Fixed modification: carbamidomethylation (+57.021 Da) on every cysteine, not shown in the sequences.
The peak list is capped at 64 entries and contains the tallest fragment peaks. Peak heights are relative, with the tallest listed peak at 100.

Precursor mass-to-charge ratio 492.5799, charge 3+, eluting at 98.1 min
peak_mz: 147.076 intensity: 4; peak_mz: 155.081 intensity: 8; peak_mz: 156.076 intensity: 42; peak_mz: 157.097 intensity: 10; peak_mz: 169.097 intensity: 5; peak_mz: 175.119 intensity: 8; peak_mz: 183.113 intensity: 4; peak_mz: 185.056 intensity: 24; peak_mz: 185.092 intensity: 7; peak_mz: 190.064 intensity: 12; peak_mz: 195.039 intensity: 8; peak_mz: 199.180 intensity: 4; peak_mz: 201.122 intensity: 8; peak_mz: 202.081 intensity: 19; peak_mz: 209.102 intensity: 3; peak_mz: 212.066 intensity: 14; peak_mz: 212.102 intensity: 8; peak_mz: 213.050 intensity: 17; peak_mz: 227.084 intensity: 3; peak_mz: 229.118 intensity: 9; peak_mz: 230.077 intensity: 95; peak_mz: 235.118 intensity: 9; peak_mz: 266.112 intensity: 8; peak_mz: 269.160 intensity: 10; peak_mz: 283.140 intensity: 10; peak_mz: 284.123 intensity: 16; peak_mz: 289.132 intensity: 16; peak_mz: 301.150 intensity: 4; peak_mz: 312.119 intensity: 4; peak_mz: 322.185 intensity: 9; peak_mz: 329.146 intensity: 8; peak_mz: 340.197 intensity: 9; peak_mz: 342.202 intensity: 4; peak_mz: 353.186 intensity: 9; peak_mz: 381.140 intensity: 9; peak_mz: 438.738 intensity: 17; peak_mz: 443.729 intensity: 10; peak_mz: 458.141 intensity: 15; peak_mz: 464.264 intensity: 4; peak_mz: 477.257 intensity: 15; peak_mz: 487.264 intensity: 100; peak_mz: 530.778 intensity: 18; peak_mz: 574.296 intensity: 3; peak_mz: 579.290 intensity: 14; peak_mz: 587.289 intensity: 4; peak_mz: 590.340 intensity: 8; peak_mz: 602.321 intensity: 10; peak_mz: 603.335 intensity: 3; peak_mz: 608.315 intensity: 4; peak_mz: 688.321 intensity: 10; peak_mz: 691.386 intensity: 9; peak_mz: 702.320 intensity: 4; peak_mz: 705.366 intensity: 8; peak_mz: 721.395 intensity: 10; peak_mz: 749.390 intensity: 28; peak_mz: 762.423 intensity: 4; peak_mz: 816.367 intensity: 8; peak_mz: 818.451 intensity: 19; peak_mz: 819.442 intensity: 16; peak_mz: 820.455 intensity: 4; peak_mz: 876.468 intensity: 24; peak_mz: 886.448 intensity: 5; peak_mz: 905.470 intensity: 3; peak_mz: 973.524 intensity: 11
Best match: DNVSSPGGATIHALH (confidence 99%)
Formula: C62H98N20O22 | Share of listed intensity explained: 61% | Backbone bonds with an ion: 13 of 14 | Precursor neutral mass: 1474.718 Da | Order not shown by the fragments: D1-N2
Explained peaks:
int PG: 155.08
y1: 156.08
int SP-CO: 157.10
int SP: 185.09
a2: 202.08
int HA: 209.10
b2-H2O: 212.07
int PGG: 212.10
b2-NH3: 213.05
b2: 230.08
y2: 269.16
int PGGA: 283.14
a3: 301.15
b3-NH3: 312.12
y3-H2O: 322.19
b3: 329.15
y3: 340.20
y9^2: 438.74
y4: 477.26
y10^2: 487.26
y11^2: 530.78
y12^2: 574.30
y5: 590.34
y6: 691.39
y7: 762.42
y8: 819.44
y9: 876.47
y10: 973.52

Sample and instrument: The sample analysed here came from Homo sapiens. Sample details: strain: U2OS; material: whole cell lysate; method: SILAC (light vs heavy arginine), Q Exactive Top10 DDA. Fragmented using HCD.